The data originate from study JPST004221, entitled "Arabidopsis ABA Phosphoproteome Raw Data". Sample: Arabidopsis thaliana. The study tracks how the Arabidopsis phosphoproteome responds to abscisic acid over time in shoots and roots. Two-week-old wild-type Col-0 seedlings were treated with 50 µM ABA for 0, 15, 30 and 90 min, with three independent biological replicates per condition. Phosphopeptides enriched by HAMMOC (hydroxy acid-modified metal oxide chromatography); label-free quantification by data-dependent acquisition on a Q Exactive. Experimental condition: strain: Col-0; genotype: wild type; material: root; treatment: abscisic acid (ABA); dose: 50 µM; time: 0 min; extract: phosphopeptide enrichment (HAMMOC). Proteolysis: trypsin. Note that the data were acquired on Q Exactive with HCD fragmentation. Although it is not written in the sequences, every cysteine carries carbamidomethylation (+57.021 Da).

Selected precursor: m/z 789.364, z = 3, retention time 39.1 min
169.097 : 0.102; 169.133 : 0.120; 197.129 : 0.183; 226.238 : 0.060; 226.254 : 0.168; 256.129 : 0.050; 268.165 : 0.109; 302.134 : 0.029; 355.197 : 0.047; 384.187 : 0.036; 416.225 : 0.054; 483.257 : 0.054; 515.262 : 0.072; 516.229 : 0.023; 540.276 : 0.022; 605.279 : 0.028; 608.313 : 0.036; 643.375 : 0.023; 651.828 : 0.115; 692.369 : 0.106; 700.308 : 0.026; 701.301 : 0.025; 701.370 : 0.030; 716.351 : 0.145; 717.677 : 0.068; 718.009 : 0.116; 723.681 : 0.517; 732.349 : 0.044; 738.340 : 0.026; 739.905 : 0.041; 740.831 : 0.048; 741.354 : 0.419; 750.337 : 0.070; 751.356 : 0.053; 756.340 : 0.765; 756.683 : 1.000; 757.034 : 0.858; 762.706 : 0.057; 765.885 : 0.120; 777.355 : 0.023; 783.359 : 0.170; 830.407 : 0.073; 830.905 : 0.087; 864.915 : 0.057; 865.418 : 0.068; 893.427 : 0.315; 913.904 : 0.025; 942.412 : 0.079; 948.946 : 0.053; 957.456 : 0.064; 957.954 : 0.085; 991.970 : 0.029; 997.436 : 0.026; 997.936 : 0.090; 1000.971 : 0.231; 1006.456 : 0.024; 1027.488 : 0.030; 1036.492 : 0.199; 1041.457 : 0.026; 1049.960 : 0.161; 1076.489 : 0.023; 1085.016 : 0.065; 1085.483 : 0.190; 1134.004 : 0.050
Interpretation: VPASQGS(ph)EVESSVGGGSAQRPGSR - 99%
PTMs: phosphorylation on S7; Formula: C91H153N32O40P; Calculated monoisotopic mass: 2365.0659 Da; Share of listed intensity explained: 50%; Bonds covered: 13 of 23; Neutral mass: 2365.070 Da; Stretches of unproven order: S12-V13, G14-R20, P21-R24
Assigned peaks: 416.23 -> y4, 515.26 -> y11²⁺, 608.31 -> y13²⁺, 651.83 -> y14²⁺, 716.35 -> y15²⁺, 765.89 -> y16²⁺, 830.41 -> y17²⁺, 913.90 -> y18²⁺, 942.41 -> y19²⁺, 1049.96 -> y21²⁺, 700.31 -> y21³⁺, 1085.48 -> y22²⁺, 1134.00 -> y23²⁺, 756.34 -> y23³⁺, 197.13 -> b2, 268.17 -> b3, 355.20 -> b4, 483.26 -> b5, 540.28 -> b6, 864.92 -> y18-H3PO4²⁺, 893.43 -> y19-H3PO4²⁺, 957.46 -> y20-H3PO4²⁺, 997.44 -> y20-H2O²⁺, 997.94 -> y20-NH3²⁺, 1000.97 -> y21-H3PO4²⁺, 1041.46 -> y21-NH3²⁺, 1036.49 -> y22-H3PO4²⁺, 1085.02 -> y23-H3PO4²⁺, 738.34 -> b8-H3PO4, 169.13 -> a2, 783.36 -> p-H2O³⁺, 256.13 -> int. PAS, 384.19 -> int. PASQ, 830.91 -> y17²⁺+i, 865.42 -> y18-H3PO4²⁺+i, 957.95 -> y20-H3PO4²⁺+i